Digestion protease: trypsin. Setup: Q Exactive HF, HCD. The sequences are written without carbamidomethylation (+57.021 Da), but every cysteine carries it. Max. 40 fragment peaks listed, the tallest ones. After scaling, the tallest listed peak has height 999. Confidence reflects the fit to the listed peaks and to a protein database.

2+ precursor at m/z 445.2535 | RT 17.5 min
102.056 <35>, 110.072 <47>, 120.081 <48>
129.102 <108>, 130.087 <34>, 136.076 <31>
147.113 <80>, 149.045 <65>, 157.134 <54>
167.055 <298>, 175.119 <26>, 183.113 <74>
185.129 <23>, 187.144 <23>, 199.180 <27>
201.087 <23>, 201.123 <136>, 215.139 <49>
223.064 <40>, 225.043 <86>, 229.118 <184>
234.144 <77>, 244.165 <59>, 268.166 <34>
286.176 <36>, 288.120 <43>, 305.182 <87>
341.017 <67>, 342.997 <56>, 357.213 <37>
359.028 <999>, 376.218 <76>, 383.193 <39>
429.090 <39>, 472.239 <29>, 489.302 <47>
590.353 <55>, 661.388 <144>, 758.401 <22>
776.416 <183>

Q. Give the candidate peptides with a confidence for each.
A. IDATLAASK (prob. 99%)

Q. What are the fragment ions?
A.
- 147.11: y1
- 234.14: y2
- 305.18: y3
- 376.22: y4
- 489.30: y5
- 590.35: y6
- 661.39: y7
- 776.42: y8
- 229.12: b2
- 129.10: y1-H2O
- 130.09: y1-NH3
- 758.40: y8-H2O
- 383.19: b4-H2O
- 201.12: a2
- 268.17: internal-ATL-H2O
- 286.18: internal-ATL
- 288.12: internal-DAT
- 357.21: internal-ATLA

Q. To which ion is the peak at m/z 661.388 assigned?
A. Peak at m/z 661.388, assigned y7: the last 7 residues (ATLAASK), charge 1+.

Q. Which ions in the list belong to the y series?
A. y1, y2, y3, y4, y5, y6, y7 and y8.

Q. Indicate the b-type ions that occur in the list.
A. b2.

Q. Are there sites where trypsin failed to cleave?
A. None were missed.